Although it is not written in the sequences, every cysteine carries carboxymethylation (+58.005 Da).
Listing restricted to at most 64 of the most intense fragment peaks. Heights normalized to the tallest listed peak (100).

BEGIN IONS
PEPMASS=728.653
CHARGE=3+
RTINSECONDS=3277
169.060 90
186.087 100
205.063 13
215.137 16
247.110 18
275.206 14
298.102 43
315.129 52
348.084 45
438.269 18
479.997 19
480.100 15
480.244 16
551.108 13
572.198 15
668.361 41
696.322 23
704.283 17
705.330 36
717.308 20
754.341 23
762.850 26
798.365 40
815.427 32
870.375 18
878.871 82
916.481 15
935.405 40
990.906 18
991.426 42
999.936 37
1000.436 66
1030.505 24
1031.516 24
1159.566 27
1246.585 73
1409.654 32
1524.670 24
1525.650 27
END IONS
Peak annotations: y_2 +KK = 275.206 | y_3 +Y = 438.269 | y_5 +TE = 668.361 | y_6 +F = 815.427 | y_7 +T = 916.481 | y_8 +N = 1030.505 | y_9 +E = 1159.566 | y_10 +S = 1246.585 | y_11 +Y = 1409.654 | y_11²⁺ = 705.330 | y_12 +D = 1524.670 | y_12²⁺ = 762.850 | y_13²⁺ +A = 798.365 | y_14²⁺ +C = 878.871 | y_15²⁺ +L = 935.405 | y_16²⁺ +E = 999.936 | b_2 +GQ = 186.087 | b_3 +E = 315.129 | y_11-H2O²⁺ = 696.322 | y_12-NH3²⁺ = 754.341 | y_14-NH3²⁺ = 870.375 | y_16-NH3²⁺ = 991.426 | b_2-NH3 = 169.060 | b_3-NH3 = 298.102 | b_5-NH3 = 572.198 | CAD internal = 348.084 | y_16²⁺ M+1 = 1000.436 | y_8 M+1 = 1031.516
Peptide call: GQELCADYSENTFTEYKK
Assignment confidence: firm
PTMs: only the fixed ones
Molecular formula: C94H138N22O36S
Calculated mass: 2182.9365 Da

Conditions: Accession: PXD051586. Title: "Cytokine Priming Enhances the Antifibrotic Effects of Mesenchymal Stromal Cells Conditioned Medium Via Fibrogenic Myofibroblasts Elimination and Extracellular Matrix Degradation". Species of origin: Homo sapiens. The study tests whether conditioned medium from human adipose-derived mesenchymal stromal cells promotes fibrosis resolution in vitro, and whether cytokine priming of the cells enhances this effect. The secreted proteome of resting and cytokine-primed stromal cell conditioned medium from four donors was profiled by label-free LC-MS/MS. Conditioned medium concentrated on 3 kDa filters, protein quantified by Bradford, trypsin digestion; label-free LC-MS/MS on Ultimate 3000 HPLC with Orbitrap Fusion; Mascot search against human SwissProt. The sample: strain: adipose-derived mesenchymal stromal cells; material: conditioned medium; treatment: none (resting); extract: proteins retained on 3 kDa filter. Protease: trypsin. Spectra were acquired on Orbitrap Fusion.